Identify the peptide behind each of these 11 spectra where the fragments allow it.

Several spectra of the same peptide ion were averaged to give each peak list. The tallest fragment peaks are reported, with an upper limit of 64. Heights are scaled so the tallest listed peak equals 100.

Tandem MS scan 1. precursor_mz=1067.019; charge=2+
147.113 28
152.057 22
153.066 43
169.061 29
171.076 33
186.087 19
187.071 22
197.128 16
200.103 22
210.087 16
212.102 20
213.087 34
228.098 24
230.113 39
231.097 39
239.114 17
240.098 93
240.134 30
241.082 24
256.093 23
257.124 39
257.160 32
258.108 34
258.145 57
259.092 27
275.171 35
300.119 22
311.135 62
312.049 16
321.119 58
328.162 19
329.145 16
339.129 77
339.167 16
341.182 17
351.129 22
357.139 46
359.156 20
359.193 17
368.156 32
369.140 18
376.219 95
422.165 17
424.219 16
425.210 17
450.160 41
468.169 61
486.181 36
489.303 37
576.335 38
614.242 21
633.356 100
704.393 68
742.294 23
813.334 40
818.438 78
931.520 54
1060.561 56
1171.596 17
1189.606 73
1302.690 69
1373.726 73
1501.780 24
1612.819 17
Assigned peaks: y1 +K at 147.11, y2 +Q at 275.17, y3 +T at 376.22, y4 +L at 489.30, y5 +S at 576.34, y6 +G at 633.36, y7 +A at 704.39, y8 +N at 818.44, y9 +L at 931.52, y10 +E at 1060.56, y11 +E at 1189.61, y12 +L at 1302.69, y13 +A at 1373.73, y14 +Q at 1501.78, b2 +EG at 187.07, y2-H2O at 257.16, y2-NH3 at 258.15, y3-NH3 at 359.19, y11-H2O at 1171.60, y15-NH3 at 1612.82, b2-H2O at 169.06, b3-H2O at 256.09, b4-H2O at 357.14, b5-H2O at 486.18, b6-H2O at 614.24, b7-H2O at 742.29, b8-H2O at 813.33, internal NA at 186.09, internal QA at 200.10, internal TQ-H2O at 212.10, internal TE-H2O at 213.09, internal TQ at 230.11, internal TE at 231.10, internal EQ-H2O at 240.10, internal EE-H2O at 241.08, internal QQ at 257.12, internal EQ at 258.11, internal EE at 259.09, internal QQA at 328.16, internal TEQ at 359.16
Possible identities:
#1 EGSTEQQALEELNAGSLTQK: very high
Intensity explained: 70% | Order taken from the database: E1-G2, S3-Q6

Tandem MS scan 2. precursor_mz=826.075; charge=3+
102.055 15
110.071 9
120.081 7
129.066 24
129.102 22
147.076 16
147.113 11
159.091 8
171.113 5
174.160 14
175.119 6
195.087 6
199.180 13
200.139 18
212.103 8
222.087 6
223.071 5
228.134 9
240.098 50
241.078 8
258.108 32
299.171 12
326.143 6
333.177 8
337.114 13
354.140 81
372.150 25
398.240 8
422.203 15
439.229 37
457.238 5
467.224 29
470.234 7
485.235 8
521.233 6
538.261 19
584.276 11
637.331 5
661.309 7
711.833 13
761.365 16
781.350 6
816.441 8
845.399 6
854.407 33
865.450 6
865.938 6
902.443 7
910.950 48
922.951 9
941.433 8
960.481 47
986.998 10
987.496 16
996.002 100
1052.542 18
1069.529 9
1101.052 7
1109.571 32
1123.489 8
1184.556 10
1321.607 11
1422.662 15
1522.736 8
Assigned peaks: y1 +K at 147.11, y3 +AD at 333.18, y4 +H at 470.23, y5 +N at 584.28, y8 +DEI at 941.43, y9 +K at 1069.53, y10 +D at 1184.56, y11 +H at 1321.61, y11^2 at 661.31, y12 +T at 1422.66, y12^2 at 711.83, y13^2 +V at 761.37, y14^2 +W at 854.41, y15^2 +L at 910.95, y16^2 +V at 960.48, y17^2 +A at 996.00, y18^2 +I at 1052.54, b2 +EQ at 258.11, y1-H2O at 129.10, y14-H2O^2 at 845.40, y15-NH3^2 at 902.44, y17-H2O^2 at 987.00, y17-NH3^2 at 987.50, y19-H2O^2 at 1101.05, b2-H2O at 240.10, b2-NH3 at 241.08, a1 at 102.06, internal AV at 171.11, internal IN-CO at 200.14, internal IN at 228.13, internal THD at 354.14, imm(H) at 110.07, imm(W) at 159.09
Possible identities:
#1 EQN(+0.98)IAVLWVTHDKDEINHADK: very high
Intensity explained: 64% | Order taken from the database: E1-Q2, D14-I16, A19-D20

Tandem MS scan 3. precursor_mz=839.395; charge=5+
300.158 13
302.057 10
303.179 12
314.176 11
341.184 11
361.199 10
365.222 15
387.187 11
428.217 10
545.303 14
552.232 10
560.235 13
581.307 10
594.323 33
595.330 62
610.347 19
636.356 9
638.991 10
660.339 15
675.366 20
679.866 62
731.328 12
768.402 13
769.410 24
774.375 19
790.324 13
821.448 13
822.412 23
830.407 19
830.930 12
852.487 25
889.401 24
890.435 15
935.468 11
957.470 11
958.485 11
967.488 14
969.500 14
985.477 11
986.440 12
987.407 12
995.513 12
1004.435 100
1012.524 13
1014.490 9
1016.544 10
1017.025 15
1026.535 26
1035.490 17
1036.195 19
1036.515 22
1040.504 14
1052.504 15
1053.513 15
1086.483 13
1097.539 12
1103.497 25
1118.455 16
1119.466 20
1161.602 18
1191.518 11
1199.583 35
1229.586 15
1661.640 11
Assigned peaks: y2 +QR at 303.18, y4 +EI at 545.30, y5 +D at 660.34, y6 +N at 774.38, y7 +D at 889.40, y8 +D at 1004.44, y9 +V at 1103.50, b4 at 387.19, y8-NH3 at 987.41, y9-NH3 at 1086.48, b20-H2O^2 at 1035.49, internal AINE at 428.22
Possible identities:
#1 DSAINEGFNTAKPWADAVISNRPFAGN(+0.98)TGSVDDNDEIQR: very low
#2 DSAINEGFNTAKPWADAVISN(+0.98)RPFAGNTGSVDDNDEIQR: very low
#3 DSAINEGFN(+0.98)TAKPWADAVISNRPFAGNTGSVDDNDEIQR: very low
#4 DSAIN(+0.98)EGFNTAKPWADAVISNRPFAGNTGSVDDNDEIQR: very low
These differ only in where the modification sits.

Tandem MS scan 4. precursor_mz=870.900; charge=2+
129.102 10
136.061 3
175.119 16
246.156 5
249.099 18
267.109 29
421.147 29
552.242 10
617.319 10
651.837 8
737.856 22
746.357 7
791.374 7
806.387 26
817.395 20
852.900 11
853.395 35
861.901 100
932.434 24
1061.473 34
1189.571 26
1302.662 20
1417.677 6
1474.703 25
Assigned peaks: y1 +R at 175.12, y2 +A at 246.16, y5 +YHA at 617.32, y6 +E at 746.36, y7 +A at 817.40, y8 +N(+0.98) at 932.43, y9 +E at 1061.47, y10 +K at 1189.57, y11 +L at 1302.66, y11^2 at 651.84, y12 +D at 1417.68, y13 +G at 1474.70, y13^2 at 737.86, y14^2 +H at 806.39, b2 +EH at 267.11, b5 +GDL at 552.24, b2-H2O at 249.10, b4-H2O at 421.15, b7-H2O at 791.37, parent-H2O^2 at 861.90
Possible identities:
#1 EHGDLKEN(+0.98)AEYHAAR: very high
Intensity explained: 88% | Order taken from the database: Y11-A13

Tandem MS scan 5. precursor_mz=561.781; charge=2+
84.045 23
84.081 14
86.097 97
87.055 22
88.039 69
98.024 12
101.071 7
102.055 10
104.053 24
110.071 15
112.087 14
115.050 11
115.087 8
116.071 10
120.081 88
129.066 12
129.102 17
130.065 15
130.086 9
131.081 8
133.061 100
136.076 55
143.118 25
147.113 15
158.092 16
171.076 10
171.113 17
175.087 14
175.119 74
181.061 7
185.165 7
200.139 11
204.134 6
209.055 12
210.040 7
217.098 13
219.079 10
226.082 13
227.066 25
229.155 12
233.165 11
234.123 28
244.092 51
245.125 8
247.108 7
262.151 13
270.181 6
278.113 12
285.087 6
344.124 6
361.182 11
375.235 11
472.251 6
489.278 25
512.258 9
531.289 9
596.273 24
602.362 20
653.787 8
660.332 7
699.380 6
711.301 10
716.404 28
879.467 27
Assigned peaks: y1 +R at 175.12, y2 +S at 262.15, y3 +L at 375.24, y4 +N at 489.28, y5 +L at 602.36, y6 +N at 716.40, y7 +Y at 879.47, b2 +DQ at 244.09, y1-NH3 at 158.09, y2-NH3 at 245.13, y4-NH3 at 472.25, y6-NH3 at 699.38, b2-H2O at 226.08, b2-NH3 at 227.07, a1 at 88.04, internal YN at 278.11, imm(Q-NH3) at 84.05, imm(L/I) at 86.10, imm(N) at 87.06, imm(Q) at 101.07, imm(R-NH3) at 112.09, imm(Y) at 136.08
Possible identities:
#1 DQYNLNLSR: very high
Intensity explained: 48% | Order taken from the database: D1-Q2

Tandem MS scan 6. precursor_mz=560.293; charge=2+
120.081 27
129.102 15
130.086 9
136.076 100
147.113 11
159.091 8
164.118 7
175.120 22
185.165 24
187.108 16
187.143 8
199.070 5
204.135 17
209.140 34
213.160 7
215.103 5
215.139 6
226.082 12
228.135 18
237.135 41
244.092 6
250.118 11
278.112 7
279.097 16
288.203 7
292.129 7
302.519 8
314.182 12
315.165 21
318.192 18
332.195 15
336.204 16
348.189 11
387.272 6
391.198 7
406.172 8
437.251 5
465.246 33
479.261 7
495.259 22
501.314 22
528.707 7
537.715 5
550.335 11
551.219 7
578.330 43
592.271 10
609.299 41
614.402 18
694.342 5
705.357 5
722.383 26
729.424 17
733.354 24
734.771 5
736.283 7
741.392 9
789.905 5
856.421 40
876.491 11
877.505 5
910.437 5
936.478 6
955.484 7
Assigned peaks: y1 +R at 175.12, y2 +L at 288.20, y3 +V at 387.27, y4 +N at 501.31, y5 +I at 614.40, y6 +D at 729.42, y7 +F at 876.49, b2 +EN at 244.09, b2-H2O at 226.08, imm(F) at 120.08, y7 iso1 at 877.51
Possible identities:
#1 ENFDINVLR: high
Intensity explained: 15% | Order taken from the database: E1-N2

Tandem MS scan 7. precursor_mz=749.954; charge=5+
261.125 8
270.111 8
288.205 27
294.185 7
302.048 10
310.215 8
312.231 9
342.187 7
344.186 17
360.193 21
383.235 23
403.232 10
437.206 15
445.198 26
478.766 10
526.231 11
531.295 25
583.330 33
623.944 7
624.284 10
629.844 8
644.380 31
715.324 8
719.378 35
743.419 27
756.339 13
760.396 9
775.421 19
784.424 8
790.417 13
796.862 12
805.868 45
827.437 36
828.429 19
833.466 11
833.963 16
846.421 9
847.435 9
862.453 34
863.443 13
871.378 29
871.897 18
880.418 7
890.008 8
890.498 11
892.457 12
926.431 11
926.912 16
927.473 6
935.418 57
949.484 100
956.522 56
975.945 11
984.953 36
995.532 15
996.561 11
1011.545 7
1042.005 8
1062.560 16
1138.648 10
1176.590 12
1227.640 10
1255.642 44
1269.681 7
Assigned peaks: y2 +IR at 288.21, y3 +D at 403.23, y4 +Q at 531.30, y5 +L at 644.38, y6 +M at 775.42, y7 +S at 862.45, y8 +S at 949.48, y9 +I at 1062.56, b13^2 at 756.34, b14^2 +V at 805.87, b15^2 +M at 871.38, b16^2 +Q at 935.42, b16^3 at 623.94, b17^2 +V at 984.95, y16-H2O^2 at 880.42, b14-H2O^2 at 796.86, b16-H2O^2 at 926.43, b16-NH3^2 at 926.91, b17-H2O^2 at 975.95, internal EN(+0.98)IS at 445.20, b16^3 iso1 at 624.28, y7 iso1 at 863.44
Possible identities:
#1 EGHHTSAEDLRDYVMQVIDATAEN(+0.98)ISSMLQDIR: high
Intensity explained: 47% | Order taken from the database: E1-Y13, I18-N24, I32-R33

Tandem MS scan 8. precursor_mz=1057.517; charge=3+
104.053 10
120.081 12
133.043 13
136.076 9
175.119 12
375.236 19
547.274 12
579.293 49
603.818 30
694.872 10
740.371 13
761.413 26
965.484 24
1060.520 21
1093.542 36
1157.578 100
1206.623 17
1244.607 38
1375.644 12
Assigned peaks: y1 +R at 175.12, y3 +SI at 375.24, y7 at 761.41, y10 +PSD at 1060.52, y11 +P at 1157.58, y11^2 at 579.29, y12 +S at 1244.61, y13 +M at 1375.64, imm(M) at 104.05, imm(C(cam)) at 133.04
Possible identities:
#1 DMIQN(+0.98)HLLQILC(+57.02)MIAMSPPSDLSADSIR: high
#2 DMIQNHLLQ(+0.98)ILC(+57.02)MIAMSPPSDLSADSIR: very low
These differ only in where the modification sits.
Intensity explained: 65% | Order taken from the database: D1-A15, P19-D21, L22-D25, S26-I27

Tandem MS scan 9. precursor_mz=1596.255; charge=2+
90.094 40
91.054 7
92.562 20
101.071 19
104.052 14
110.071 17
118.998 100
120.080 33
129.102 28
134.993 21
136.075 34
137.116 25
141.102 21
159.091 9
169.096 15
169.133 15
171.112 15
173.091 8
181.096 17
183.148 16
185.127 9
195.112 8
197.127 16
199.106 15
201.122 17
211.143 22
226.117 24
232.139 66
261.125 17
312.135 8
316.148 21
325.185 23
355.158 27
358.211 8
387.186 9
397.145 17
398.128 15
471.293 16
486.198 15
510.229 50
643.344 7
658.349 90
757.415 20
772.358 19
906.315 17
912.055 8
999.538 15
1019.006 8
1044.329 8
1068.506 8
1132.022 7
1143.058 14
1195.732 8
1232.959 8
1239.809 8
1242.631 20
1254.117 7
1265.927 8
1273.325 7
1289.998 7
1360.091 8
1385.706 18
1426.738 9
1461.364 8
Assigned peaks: y2 +GR at 232.14, y6 at 658.35, y7 +V at 757.42, y9 +IE at 999.54, y12 +GGE at 1242.63, y14 +AL at 1426.74, b4 at 397.15, b5 +L at 510.23, internal TLDG at 387.19, imm(M) at 104.05, imm(F) at 120.08, imm(Y) at 136.08
Possible identities:
#1 E(-18.01)GNNLYCEVPIN(+0.98)FAM(+15.99)AALGGEIEVPTLDGR: low
#2 E(-18.01)GNN(+0.98)LYCEVPINFAM(+15.99)AALGGEIEVPTLDGR: very low
#3 E(-18.01)GN(+0.98)NLYCEVPINFAM(+15.99)AALGGEIEVPTLDGR: very low
These differ only in where the modification sits.

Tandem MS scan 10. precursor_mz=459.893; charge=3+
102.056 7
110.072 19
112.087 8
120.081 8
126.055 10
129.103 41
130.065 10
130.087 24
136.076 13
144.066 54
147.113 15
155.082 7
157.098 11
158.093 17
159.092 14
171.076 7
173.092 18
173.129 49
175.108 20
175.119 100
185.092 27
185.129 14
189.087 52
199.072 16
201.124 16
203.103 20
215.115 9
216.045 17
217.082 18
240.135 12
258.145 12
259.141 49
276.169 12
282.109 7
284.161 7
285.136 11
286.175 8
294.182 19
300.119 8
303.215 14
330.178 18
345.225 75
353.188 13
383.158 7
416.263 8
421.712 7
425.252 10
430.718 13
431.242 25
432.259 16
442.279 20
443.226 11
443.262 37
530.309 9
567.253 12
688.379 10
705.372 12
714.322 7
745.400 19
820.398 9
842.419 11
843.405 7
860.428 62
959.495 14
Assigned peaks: y1 +K at 147.11, y2 +F at 294.18, y3 +H at 431.24, y4 +V at 530.31, y6 +GT at 688.38, y7 +G at 745.40, y8 +N(+0.98) at 860.43, y8^2 at 430.72, y9 +V at 959.50, b2 +DT at 217.08, y1-H2O at 129.10, y1-NH3 at 130.09, y2-H2O at 276.17, y8-H2O at 842.42, y8-NH3 at 843.41, y8-H2O^2 at 421.71, b2-H2O at 199.07, b3-H2O at 300.12, a2 at 189.09, internal GTV-H2O at 240.14, internal GTV at 258.15, imm(H) at 110.07, imm(F) at 120.08
Possible identities:
#1 DTTTVN(+0.98)GGTVHFK: very high
Intensity explained: 35% | Order taken from the database: D1-T2, G8-T9

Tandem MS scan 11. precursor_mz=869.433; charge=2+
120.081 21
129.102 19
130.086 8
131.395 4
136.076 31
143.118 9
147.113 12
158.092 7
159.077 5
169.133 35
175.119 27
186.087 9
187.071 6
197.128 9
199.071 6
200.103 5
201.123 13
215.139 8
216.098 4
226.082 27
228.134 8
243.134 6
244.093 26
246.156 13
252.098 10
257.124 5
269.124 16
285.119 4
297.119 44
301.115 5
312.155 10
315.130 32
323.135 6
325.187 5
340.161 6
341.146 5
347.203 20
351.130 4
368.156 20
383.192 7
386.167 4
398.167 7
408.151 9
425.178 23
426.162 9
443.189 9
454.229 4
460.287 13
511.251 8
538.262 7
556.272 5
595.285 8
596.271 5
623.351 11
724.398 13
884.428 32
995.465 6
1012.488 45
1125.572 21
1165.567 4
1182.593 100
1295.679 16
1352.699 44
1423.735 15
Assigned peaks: y1 +R at 175.12, y2 +A at 246.16, y3 +T at 347.20, y4 +L at 460.29, y5 +Y at 623.35, y6 +T at 724.40, y7 +C(+57.02) at 884.43, y8 +Q at 1012.49, y9 +L at 1125.57, y10 +G at 1182.59, y11 +L at 1295.68, y12 +G at 1352.70, y13 +A at 1423.74, b2 +EN at 244.09, b3 +A at 315.13, b4 +A at 386.17, b5 +G at 443.19, b6 +L at 556.27, y1-NH3 at 158.09, y8-NH3 at 995.47, y10-NH3 at 1165.57, b2-H2O at 226.08, b3-H2O at 297.12, b4-H2O at 368.16, b5-H2O at 425.18, b5-NH3 at 426.16, b6-H2O at 538.26, b7-H2O at 595.29, b7-NH3 at 596.27, a2 at 216.10, internal NA at 186.09, internal LT-H2O at 197.13, internal AAG at 200.10, internal LT at 215.14, internal GLG at 228.13, internal NAA at 257.12, imm(Y) at 136.08
Possible identities:
#1 ENAAGLGLQC(+57.02)TYLTAR: very high
Intensity explained: 73% | Order taken from the database: E1-N2

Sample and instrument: Taxonomy: Escherichia coli. Fragmentation was carried out by HCD.